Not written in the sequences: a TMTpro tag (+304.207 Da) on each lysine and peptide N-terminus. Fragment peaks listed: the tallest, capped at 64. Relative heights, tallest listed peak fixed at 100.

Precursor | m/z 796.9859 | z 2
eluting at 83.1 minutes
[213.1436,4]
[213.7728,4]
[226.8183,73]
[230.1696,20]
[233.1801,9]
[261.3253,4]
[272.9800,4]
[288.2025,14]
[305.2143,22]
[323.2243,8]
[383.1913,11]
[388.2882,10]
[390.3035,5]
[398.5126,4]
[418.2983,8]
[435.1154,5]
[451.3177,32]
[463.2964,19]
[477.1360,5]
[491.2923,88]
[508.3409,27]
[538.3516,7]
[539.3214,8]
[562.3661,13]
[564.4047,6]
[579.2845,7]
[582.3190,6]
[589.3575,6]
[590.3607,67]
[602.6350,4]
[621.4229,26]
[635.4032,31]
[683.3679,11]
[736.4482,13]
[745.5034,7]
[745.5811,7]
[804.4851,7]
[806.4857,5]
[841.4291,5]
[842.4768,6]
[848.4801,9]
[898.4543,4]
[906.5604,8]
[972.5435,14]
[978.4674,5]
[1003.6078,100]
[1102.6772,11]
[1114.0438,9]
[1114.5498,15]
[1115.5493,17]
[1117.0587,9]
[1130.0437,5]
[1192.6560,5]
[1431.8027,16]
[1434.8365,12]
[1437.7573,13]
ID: WVPGLDIGK - high
Mass error: -0.7 ppm
Bonds covered: 7 of 8
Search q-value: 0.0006
Measured neutral mass: 1591.957 Da
Matched peaks: y7 = 1003.6078, b1 = 491.2923, b2 = 590.3607, y1 = 451.3177, y2 = 508.3409, y3 = 621.4229, whole tag = 305.2143, a1 = 463.2964, b6 = 972.5435, a2 = 562.3661, y4 = 736.4482, y8 = 1102.6772, int(PGLD) = 383.1913, y6 = 906.5604

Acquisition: Protein digestion was performed with trypsin. The measurements were made on Orbitrap Fusion Lumos.